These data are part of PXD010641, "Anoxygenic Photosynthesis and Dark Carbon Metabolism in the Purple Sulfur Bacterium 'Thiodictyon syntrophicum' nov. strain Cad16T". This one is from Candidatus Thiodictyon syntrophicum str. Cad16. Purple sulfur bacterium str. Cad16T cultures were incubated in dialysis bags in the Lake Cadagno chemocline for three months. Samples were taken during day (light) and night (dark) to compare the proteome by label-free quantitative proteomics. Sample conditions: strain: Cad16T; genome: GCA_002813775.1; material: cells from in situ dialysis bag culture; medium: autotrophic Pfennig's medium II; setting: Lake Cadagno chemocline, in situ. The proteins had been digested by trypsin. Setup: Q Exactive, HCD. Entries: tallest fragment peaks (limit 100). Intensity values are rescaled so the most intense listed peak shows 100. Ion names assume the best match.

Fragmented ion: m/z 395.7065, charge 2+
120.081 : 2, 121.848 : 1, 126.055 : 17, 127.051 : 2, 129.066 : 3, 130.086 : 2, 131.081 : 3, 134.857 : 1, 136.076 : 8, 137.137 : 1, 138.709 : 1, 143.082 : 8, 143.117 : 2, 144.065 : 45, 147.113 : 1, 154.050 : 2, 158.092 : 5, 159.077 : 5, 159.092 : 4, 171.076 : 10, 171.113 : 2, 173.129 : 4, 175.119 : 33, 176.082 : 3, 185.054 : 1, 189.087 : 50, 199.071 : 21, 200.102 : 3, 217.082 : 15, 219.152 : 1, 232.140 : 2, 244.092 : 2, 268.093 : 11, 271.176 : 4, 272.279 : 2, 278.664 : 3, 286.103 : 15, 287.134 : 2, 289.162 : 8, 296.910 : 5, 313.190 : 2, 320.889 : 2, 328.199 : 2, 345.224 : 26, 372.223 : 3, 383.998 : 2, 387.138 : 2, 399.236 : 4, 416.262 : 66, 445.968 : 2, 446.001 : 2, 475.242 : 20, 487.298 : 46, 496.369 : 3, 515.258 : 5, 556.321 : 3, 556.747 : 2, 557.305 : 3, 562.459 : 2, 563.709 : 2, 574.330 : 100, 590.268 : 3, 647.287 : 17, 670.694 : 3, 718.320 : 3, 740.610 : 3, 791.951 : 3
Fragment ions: int. AG (129.066) | int. SA-CO (131.081) | int. GL-CO (143.117) | y1-NH3+ (158.092) | int. SA (159.077) | int. GL (171.113) | y1+ (175.119) | a2+ (189.087) | b2-H2O+ (199.071) | b2+ (217.082) | y2-NH3+ (271.176) | y6-H2O++ (278.664) | b3-H2O+ (286.103) | int. SAAG (287.134) | int. AAGL (313.190) | y3-NH3+ (328.199) | y3+ (345.224) | y4-NH3+ (399.236) | y4+ (416.262) | y5+ (487.298) | y6-H2O+ (556.321) | y6-NH3+ (557.305) | y6+ (574.330)
Interpretation: DTSAAGLR
Certainty: near certain, 99%
Could also be: none close
PTMs: none
Formula: C31H55N11O13
Monoisotopic mass: 789.3981 Da
Precursor error: +0.5 ppm
Backbone bonds with an ion: 5 of 7
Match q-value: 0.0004
Protein match: Histidine--tRNA ligase (hisS, A0A2K8U300)
Further peaks fit a co-eluting peptide: AAGDWGGR (2+), giving b2+ (143.082) | b3+ (200.102) | y2+ (232.140) | y3+ (289.162) | y4+ (475.242) | y5+ (590.268) | y6+ (647.287)